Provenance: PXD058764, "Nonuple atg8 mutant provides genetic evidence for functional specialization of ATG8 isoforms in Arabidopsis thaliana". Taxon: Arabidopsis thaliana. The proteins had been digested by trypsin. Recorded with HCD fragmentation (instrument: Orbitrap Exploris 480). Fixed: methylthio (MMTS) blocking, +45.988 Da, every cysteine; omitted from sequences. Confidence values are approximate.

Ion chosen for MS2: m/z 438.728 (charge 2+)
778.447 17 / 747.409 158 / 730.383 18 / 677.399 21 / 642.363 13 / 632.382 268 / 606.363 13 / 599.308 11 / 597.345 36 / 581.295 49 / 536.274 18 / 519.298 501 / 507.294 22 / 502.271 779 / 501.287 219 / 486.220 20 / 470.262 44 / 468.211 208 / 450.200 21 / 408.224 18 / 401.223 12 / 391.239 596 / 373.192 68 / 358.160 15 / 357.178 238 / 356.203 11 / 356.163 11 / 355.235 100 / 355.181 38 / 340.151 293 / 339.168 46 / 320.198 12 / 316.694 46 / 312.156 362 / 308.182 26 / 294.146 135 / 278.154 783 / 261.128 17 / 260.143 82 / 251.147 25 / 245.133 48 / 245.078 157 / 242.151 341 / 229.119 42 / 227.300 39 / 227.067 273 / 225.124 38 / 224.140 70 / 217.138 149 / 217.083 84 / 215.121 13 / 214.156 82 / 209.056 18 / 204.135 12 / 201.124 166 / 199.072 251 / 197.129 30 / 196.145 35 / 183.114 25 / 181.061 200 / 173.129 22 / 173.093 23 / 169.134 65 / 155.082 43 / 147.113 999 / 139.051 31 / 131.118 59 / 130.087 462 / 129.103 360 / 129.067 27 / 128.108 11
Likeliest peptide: EDIQLMK
Chance of being right: 0.99
Molecular formula: C37H65N9O13S; Theoretical neutral mass: 875.4423 Da; Share of listed intensity explained: 81%; Backbone bonds with an ion: 6 of 6; Observed mass: 875.441 Da
Peak assignments:
- 129.103: y1-H2O
- 130.087: y1-NH3
- 147.113: y1
- 201.124: int. DI-CO
- 214.156: int. IQ-CO
- 217.083: a2
- 217.138: int. LM-CO
- 227.067: b2-H2O
- 229.119: int. DI
- 242.151: int. IQ
- 245.078: b2
- 245.133: int. LM
- 260.143: y2-H2O
- 261.128: y2-NH3
- 278.154: y2
- 308.182: y5-NH3++
- 316.694: y5++
- 340.151: b3-H2O
- 355.235: int. IQL
- 357.178: int. DIQ
- 358.160: b3
- 373.192: int. QLM
- 391.239: y3
- 468.211: b4-H2O
- 470.262: int. DIQL
- 486.220: b4
- 501.287: y4-H2O
- 502.271: y4-NH3
- 519.298: y4
- 581.295: b5-H2O
- 599.308: b5
- 632.382: y5
- 730.383: y6-NH3
- 747.409: y6